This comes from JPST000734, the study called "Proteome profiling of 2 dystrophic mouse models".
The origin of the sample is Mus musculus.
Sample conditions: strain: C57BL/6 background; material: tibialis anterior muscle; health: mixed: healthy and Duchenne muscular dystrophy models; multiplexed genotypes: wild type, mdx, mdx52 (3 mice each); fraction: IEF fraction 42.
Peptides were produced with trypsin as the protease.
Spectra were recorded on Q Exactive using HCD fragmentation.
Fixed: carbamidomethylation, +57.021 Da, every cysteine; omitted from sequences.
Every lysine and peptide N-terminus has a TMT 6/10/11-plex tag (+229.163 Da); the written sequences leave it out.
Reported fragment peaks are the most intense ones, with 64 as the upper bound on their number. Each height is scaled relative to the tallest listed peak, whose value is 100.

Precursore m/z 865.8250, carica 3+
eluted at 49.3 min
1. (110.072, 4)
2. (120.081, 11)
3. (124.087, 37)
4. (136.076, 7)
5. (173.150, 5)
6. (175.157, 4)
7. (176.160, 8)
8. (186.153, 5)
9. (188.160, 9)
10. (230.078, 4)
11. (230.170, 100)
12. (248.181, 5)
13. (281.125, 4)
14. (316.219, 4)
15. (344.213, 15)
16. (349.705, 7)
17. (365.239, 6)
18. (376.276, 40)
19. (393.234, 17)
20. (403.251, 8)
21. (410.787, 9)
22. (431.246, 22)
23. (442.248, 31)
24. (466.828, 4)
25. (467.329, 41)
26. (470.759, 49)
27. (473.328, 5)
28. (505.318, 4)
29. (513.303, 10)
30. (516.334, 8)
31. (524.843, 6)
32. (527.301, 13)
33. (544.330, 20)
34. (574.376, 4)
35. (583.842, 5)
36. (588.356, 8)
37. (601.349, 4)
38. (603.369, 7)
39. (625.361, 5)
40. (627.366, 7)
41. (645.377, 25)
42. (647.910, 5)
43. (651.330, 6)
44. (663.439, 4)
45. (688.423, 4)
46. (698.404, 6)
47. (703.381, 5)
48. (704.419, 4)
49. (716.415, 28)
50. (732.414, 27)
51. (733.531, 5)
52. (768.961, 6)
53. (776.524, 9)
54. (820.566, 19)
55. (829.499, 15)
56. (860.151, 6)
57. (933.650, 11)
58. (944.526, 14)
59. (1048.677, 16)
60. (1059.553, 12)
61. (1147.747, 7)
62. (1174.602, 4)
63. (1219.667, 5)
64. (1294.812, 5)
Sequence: NSLTALDDNQFVDISKK, 99%
Mods: only the fixed ones | Calculated monoisotopic mass: 2594.4524 Da | Precursor error: +0.3 ppm | Matched intensity: 61% | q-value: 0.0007 | Protein's organism: Mus musculus | Order not fixed by the main ion series: N9-Q10
Fragment assignments:
120.081 → Imm-F
230.078 → int. DN
230.170 → cleaved tag
316.219 → a1
344.213 → b1
376.276 → y1
403.251 → a2
410.787 → y3++
431.246 → b2
467.329 → y4++
516.334 → a3
524.843 → y5++
527.301 → b3-NH3
544.330 → b3
574.376 → y6++
627.366 → b4-H2O
645.377 → b4
647.910 → y7++
688.423 → a5
698.404 → b5-H2O
716.415 → b5
733.531 → y2
768.961 → y9++
820.566 → y3
829.499 → b6
860.151 → prec-NH3+++
933.650 → y4
944.526 → b7
1048.677 → y5
1059.553 → b8
1147.747 → y6
1294.812 → y7